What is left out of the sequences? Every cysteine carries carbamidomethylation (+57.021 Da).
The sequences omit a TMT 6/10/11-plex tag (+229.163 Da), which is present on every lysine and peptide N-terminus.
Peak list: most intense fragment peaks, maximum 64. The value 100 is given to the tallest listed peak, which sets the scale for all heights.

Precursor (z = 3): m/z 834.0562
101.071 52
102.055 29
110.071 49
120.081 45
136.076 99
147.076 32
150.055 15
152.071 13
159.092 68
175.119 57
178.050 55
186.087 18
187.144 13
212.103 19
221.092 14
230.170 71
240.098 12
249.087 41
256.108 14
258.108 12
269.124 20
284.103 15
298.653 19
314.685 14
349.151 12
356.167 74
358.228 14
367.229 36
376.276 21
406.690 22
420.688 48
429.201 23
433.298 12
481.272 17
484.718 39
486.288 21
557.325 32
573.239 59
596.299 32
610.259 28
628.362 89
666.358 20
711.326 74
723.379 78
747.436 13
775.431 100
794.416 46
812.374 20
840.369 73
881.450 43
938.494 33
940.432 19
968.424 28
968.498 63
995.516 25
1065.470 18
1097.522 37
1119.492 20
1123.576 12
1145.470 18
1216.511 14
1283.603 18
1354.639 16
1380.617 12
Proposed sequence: QQAAFYGQTLGQAQAHS[Phospho]QEQ
Certainty: near certain
Modified residues: phosphorylation on S17 | Monoisotopic mass: 2499.1383 Da | Precursor error: +3.4 ppm | Protein match: MAP2 RNA trans-acting protein 2 (Fubp3, Q2QC85) | Protein positions: 550-569 | Residues the ladder does not order: T9-E19
What each peak is: imm. Q (101.071) | imm. E (102.055) | imm. H (110.071) | imm. F (120.081) | imm. Y (136.076) | y1 (147.076) | tag ion (230.170) | y2-18 (258.108) | int. YGQ (349.151) | b1 (358.228) | b2 (486.288) | b3 (557.325) | y5-98 (610.259) | b4 (628.362) | a5 (747.436) | b5 (775.431) | b6 (938.494) | b7 (995.516) | y10-98 (1065.470) | b8 (1123.576)

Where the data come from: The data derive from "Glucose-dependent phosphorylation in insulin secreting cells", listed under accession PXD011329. Sample source (organism): Rattus norvegicus. Experimental condition: strain: INS-1E; material: cell lysate; medium: Krebs-Ringer bicarbonate HEPES buffer; extract: TiO2 phosphopeptide-enriched; multiplexed conditions: high glucose 16.7 mM and low glucose 2.5 mM at 5, 30 and 60 min. The protease here was trypsin. Run on LTQ Orbitrap Elite.